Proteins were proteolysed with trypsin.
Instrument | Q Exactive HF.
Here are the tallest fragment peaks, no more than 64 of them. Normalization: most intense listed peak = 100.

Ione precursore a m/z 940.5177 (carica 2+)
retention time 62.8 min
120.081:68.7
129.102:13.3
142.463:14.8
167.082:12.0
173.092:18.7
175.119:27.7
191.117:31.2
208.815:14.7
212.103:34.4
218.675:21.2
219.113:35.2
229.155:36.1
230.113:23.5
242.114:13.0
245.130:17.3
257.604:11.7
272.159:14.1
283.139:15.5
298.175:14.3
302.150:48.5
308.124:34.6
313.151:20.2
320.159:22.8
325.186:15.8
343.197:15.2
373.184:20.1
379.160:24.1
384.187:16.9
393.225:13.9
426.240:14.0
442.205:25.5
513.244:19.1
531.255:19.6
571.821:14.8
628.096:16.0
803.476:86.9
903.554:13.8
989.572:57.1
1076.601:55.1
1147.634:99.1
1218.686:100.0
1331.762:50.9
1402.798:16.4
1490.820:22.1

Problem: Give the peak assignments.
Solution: y12 (1218.69); y11 (1147.63); y7 (803.48); immonium F (120.08); y9 (989.57); y10 (1076.60); y13 (1331.76); b3-18 (302.15); b2 (219.11); int(ASA-18) (212.10); a2 (191.12); y1 (175.12); int(ASA) (230.11); b3 (320.16); b4-18 (373.18); b6-18 (531.26); int(AT) (173.09); y14 (1402.80); int(ASAL) (343.20); int(PSL) (298.18); int(SAL) (272.16); y3 (393.23)

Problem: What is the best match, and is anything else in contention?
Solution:
1) FATASALAASSVPSLLFAR 99%

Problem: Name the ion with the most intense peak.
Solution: The annotation at m/z 1218.686 is y12, which stands for the last 12 residues (AASSVPSLLFAR), charge 1+.

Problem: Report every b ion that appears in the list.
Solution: b2 and b3.

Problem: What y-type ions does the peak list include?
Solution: y1, y3, y7, y9, y10, y11, y12, y13 and y14.